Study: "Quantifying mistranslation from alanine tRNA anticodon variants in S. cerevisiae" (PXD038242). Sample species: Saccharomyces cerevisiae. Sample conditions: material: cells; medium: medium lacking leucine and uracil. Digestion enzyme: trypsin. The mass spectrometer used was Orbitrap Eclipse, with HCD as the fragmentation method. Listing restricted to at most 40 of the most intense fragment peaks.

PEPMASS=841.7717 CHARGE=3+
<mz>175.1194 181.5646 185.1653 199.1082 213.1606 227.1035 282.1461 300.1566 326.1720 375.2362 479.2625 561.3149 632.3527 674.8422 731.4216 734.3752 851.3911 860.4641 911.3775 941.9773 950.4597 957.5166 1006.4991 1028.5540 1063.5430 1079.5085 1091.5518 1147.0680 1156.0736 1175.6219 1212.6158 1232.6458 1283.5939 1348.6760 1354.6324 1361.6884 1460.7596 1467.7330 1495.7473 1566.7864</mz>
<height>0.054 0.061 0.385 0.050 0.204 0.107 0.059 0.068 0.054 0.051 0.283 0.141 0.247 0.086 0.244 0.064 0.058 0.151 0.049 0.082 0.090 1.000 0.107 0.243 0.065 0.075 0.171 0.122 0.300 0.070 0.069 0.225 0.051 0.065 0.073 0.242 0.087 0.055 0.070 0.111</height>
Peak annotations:
175.1194  y1
375.2362  y3
561.3149  y4
632.3527  y5
731.4216  y6
860.4641  y7
957.5166  y8
479.2625  y8^2
1028.5540  y9
1175.6219  y10
1232.6458  y11
1361.6884  y12
1460.7596  y13
941.9773  y16^2
1006.4991  y17^2
1091.5518  y18^2
1156.0736  y19^2
1212.6158  y20^2
213.1606  b2
1063.5430  b8
1348.6760  b11
674.8422  b11^2
1495.7473  b12
1566.7864  b13
1147.0680  y19-H2O^2
185.1653  a2
199.1082  int. PE-CO
227.1035  int. PE
282.1461  int. EK(+42.01)-H2O
300.1566  int. EK(+42.01)
326.1720  int. PEV
Interpretation: VLEK(+42.01)EK(+42.01)DHVEGFAPEVAWVTR
Match probability: 90%
Other possibilities: none in contention
Modified residues: acetylation on K4 and acetylation on K6
Elemental formula: C115H175N29O35
Intensity explained: 90%
Taxon: Saccharomyces cerevisiae
Observed mass: 2522.293 Da